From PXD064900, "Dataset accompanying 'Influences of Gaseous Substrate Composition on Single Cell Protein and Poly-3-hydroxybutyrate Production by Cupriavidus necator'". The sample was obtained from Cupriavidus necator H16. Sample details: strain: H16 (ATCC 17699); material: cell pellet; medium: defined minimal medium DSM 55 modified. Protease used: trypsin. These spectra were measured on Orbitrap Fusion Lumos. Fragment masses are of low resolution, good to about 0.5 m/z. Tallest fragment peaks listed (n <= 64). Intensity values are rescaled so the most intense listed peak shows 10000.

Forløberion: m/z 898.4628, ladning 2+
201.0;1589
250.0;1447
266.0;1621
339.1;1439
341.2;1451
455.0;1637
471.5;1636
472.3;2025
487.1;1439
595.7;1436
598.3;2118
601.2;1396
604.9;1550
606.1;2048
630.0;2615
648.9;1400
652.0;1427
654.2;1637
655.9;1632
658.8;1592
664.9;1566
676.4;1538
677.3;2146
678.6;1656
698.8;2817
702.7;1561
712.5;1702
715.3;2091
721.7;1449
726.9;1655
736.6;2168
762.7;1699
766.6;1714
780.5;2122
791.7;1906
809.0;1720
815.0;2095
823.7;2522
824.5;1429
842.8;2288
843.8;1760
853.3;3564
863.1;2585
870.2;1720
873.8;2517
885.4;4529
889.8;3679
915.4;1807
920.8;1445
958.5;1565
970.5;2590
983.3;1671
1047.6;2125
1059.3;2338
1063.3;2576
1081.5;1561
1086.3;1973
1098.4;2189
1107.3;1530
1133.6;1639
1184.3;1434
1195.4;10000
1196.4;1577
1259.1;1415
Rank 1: EVAGDEPGALAALDQALR
Est. probability: 90%
Modified residues: none
Formula: C76H126N22O28
Calculated mass: 1794.9112 Da
Mass error: -0.1 ppm
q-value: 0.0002
Neutral mass: 1794.911 Da
Peak identities:
| m/z | ion |
|---|---|
| 201.0 | a2 |
| 339.1 | b4-H2O |
| 341.2 | y3-H2O |
| 472.3 | b5 |
| 487.1 | y4 |
| 598.3 | y12²⁺ |
| 601.2 | b6 |
| 715.3 | y6 |
| 889.8 | parent-H2O²⁺ |
| 970.5 | y9 |
| 1063.3 | b12-H2O |
| 1081.5 | b12 |
| 1098.4 | y11 |
| 1195.4 | y12 |
| 1196.4 | y12 M+1 |